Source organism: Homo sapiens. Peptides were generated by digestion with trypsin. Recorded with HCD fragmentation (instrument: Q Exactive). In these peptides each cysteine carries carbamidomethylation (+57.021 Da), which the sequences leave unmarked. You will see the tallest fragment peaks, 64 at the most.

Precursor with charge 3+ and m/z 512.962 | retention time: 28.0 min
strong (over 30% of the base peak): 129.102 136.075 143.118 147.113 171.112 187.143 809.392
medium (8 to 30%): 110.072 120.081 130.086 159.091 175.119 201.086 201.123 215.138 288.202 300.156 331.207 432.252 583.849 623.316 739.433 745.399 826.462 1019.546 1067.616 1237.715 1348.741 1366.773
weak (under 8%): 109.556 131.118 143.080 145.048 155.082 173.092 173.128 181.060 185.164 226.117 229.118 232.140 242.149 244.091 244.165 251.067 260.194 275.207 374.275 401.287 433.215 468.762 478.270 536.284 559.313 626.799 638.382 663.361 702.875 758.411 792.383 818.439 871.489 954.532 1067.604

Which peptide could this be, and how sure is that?
AVEAVIQSHLDVKK
Confidence in the match: 99%

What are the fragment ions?
143.118	a2
129.102	y1-H2O
171.112	b2
147.113	y1
110.072	imm(H)
1366.773	y12
130.086	y1-NH3
300.156	b3
623.316	b12-NH3^2
583.849	y10^2
1348.741	y12-H2O
1237.715	y11
1067.616	y9
826.462	y7
739.433	y6
954.532	y8
275.207	y2
374.275	y3
468.762	y8-H2O^2